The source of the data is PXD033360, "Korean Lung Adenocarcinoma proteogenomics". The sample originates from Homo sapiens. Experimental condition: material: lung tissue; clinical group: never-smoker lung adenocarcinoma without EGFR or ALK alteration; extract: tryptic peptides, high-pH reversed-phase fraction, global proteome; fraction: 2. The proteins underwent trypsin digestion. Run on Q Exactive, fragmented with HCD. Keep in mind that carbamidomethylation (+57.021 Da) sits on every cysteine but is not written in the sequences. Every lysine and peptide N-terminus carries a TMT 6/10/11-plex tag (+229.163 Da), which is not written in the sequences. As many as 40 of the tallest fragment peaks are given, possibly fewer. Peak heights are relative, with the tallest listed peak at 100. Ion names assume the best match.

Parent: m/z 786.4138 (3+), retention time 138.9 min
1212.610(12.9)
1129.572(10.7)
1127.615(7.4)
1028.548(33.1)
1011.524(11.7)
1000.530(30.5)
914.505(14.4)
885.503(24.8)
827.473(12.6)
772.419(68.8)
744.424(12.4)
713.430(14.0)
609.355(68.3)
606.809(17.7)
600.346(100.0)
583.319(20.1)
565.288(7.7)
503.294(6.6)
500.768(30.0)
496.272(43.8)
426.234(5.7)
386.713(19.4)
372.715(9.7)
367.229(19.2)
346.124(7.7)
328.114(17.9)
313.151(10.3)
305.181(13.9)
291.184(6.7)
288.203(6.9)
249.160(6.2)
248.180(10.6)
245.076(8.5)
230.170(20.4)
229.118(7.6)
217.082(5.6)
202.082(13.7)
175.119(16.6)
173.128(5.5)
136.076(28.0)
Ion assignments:
immonium Y	136.08
y1	175.12
NS internal	202.08
DE-CO internal	217.08
ID internal	229.12
intact tag	230.17
DE internal	245.08
y2	288.20
b3²⁺	305.18
PTN internal	313.15
DET-H2O internal	328.11
DET internal	346.12
b1	367.23
b4²⁺	386.71
NIPT internal	426.23
b2	496.27
b6²⁺	500.77
y4	503.29
b7²⁺	565.29
y5-NH3	583.32
y5	600.35
b8-H2O²⁺	606.81
b3	609.36
y6	713.43
a4	744.42
b4	772.42
y7	827.47
b5	885.50
y8	914.51
b6	1000.53
y9-NH3	1011.52
y9	1028.55
y10	1127.62
b7	1129.57
b8-H2O	1212.61
Suggested sequence: HQ[Deamidated]LYIDETVNSNIPTNLR (confident)
Molecular formula: C100[13C]4H166N27[15N]O34; Monoisotopic mass: 2356.2226 Da; Matched intensity: 95%; Cleavages seen: 16 of 17; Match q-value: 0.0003; Source protein: Fibrinogen beta chain (FGB, P02675); Taxon: Homo sapiens; Neutral mass: 2356.220 Da